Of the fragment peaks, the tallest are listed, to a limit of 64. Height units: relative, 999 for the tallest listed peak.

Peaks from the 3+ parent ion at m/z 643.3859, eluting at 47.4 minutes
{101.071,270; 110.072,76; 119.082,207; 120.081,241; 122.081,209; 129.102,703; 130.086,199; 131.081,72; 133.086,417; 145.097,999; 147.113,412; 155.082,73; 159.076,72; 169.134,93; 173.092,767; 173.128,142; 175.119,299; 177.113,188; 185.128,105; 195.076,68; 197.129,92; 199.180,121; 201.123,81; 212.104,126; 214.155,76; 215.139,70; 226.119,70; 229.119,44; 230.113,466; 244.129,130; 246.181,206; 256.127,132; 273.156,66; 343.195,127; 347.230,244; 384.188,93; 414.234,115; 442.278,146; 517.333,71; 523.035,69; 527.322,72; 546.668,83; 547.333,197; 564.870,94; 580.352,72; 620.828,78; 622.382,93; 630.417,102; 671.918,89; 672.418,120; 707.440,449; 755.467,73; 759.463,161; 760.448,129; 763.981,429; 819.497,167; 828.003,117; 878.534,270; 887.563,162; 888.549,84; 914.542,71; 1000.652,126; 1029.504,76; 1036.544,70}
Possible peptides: {"TATQLAVN(+0.98)KIKEIAVTVK": "98%"}
Calculated mass: 1927.1354 Da | Mass error: +0.3 ppm | Explained intensity: 69% | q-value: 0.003 | Measured neutral mass: 1927.136 Da | Order taken from the database: T1-A2, A14-V15
Ion assignments:
- 101.071: imm(Q)
- 129.102: y1-H2O
- 130.086: y1-NH3
- 145.097: a2
- 147.113: y1
- 155.082: b2-H2O
- 173.092: b2
- 173.128: VT-CO internal
- 185.128: LA internal
- 201.123: VT internal
- 212.104: TQ-H2O internal
- 215.139: y4-NH3(2+)
- 230.113: TQ internal
- 244.129: N(+0.98)K internal
- 246.181: y2
- 256.127: b3-H2O
- 343.195: TQL internal
- 347.230: y3
- 384.188: b4-H2O
- 414.234: ATQL internal
- 517.333: y5
- 564.870: y10(2+)
- 622.382: y11(2+)
- 630.417: y6
- 671.918: y12(2+)
- 672.418: y12(2+)+i
- 707.440: y13(2+)
- 755.467: y14-NH3(2+)
- 759.463: y7
- 763.981: y14(2+)
- 819.497: y15-NH3(2+)
- 828.003: y15(2+)
- 878.534: y16(2+)
- 887.563: y8
- 1000.652: y9

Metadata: Sample source (organism): Homo sapiens. Conditions of this sample: strain: 5-8F nasopharyngeal carcinoma cell line; material: cell lysate; health: nasopharyngeal carcinoma; extract: anti-EphA2 co-immunoprecipitate, SDS-PAGE in-gel tryptic digest. The sample was digested using trypsin. Fragmentation: HCD; instrument: Q Exactive.